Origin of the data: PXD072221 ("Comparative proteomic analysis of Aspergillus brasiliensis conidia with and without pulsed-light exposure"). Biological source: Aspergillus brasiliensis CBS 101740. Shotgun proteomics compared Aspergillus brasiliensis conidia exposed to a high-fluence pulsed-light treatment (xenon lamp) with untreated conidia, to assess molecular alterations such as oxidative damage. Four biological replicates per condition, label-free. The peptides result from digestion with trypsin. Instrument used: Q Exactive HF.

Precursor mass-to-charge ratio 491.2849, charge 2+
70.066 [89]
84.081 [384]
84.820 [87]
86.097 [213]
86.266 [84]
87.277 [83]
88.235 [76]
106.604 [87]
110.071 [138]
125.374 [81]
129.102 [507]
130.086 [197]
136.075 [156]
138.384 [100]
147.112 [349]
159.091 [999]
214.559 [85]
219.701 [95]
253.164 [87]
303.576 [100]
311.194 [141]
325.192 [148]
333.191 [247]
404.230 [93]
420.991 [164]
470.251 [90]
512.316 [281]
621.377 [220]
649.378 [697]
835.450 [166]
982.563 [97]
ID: LRLEHWK
Assignment confidence: 85%
Next best: none close
Molecular formula: C46H72N14O10; Calculated mass: 980.5556 Da; Matched intensity: 74%; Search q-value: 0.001; Protein's organism: Aspergillus brasiliensis; Residues the ladder does not order: L1-E4
Ion assignments:
159.091: immonium W
649.378: b5
129.102: y1-H2O
84.081: immonium K-NH3
147.112: y1
512.316: b4
333.191: y2
621.377: a5
86.097: immonium L/I
130.086: y1-NH3
835.450: b6
325.192: b5^2+
110.071: immonium H
470.251: y3
253.164: b2-NH3